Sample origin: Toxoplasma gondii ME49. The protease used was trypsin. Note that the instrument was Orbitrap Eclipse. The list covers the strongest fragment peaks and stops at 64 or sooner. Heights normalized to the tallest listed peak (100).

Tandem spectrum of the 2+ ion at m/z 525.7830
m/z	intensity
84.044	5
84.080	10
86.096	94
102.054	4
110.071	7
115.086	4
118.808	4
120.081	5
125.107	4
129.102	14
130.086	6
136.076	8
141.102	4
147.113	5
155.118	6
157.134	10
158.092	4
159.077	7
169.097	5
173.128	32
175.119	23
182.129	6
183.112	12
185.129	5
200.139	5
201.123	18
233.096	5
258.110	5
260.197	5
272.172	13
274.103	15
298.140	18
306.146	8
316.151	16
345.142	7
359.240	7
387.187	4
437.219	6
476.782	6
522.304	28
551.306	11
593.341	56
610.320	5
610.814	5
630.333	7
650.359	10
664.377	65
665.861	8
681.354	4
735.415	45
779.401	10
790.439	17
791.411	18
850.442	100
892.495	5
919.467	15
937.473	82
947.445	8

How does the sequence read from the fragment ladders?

Precursor m/z = 525.7830, charge = 2+, neutral mass = 1049.551 Da.

y ladder from the C-terminus, baseline water + proton = 19.018:
y1 175.119: +156.101 = R
y3 359.240: +184.121 = a gap consistent with A + L/I
y4 522.304: +163.064 = Y
y5 593.341: +71.037 = A
y6 664.377: +71.036 = A
y7 735.415: +71.038 = A
y8 850.442: +115.027 = D
y9 937.473: +87.031 = S
Last y -> MH+ (whole peptide): 113.09 = L/I

The b ladder begins at 1.007 (a proton) and is read from the N-terminus:
b2 201.123: +200.116 = a gap consistent with L/I + S, or T + V
b3 316.151: +115.028 = D
b4 387.187: +71.036 = A

Sequence with mass gaps: LSDAAAY[184.121 Da]R. L is written for L/I.

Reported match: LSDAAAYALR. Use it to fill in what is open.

- AL: calculated 184.121, observed 184.121
Whole peptide: calculated 1049.551 Da, measured 1049.551.

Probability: 99%
Matched peaks: 86.096 = imm(L/I), 136.076 = imm(Y), 157.134 = AL-CO internal, 158.092 = y1-NH3, 173.128 = a2, 175.119 = y1, 183.112 = b2-H2O, 185.129 = AL internal, 201.123 = b2, 258.110 = DAA internal, 274.103 = SDA internal, 298.140 = b3-H2O, 306.146 = AAY internal, 316.151 = b3, 345.142 = SDAA internal, 359.240 = y3, 387.187 = b4, 522.304 = y4, 593.341 = y5, 664.377 = y6, 735.415 = y7, 850.442 = y8, 919.467 = y9-H2O, 937.473 = y9